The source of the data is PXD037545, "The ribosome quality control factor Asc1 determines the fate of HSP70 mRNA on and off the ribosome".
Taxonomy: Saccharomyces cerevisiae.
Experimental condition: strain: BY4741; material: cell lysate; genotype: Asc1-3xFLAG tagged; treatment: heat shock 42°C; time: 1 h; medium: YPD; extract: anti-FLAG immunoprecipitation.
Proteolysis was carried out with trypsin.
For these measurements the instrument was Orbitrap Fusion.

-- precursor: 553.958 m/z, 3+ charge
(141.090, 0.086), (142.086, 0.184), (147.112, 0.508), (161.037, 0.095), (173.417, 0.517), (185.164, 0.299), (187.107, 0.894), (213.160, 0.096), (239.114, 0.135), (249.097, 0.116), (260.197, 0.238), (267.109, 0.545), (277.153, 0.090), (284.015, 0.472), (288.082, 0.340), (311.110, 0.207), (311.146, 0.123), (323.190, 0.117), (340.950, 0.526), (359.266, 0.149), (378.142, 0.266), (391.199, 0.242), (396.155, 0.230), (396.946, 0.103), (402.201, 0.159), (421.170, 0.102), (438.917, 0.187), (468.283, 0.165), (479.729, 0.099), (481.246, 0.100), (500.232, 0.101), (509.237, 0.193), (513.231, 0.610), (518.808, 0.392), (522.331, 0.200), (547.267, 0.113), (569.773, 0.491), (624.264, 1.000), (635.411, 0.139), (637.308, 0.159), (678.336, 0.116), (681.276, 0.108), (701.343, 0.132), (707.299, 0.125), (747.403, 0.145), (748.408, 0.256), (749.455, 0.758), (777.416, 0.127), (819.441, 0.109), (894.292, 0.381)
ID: HEEIDTK(cm)NLYVIK - 75%
Peak assignments:
624.264: b5
749.455: y6
513.231: b8^2+
267.109: b2
147.112: y1
569.773: b9^2+
518.808: y8^2+
185.164: internal VI-CO
378.142: b3-H2O
391.199: internal NLY
260.197: y2
396.155: b3
522.331: y4
509.237: b4
468.283: y7^2+
402.201: internal TK(cm)N
359.266: y3
635.411: y5
239.114: a2
707.299: b6-H2O
249.097: b2-H2O
213.160: internal VI
277.153: internal LY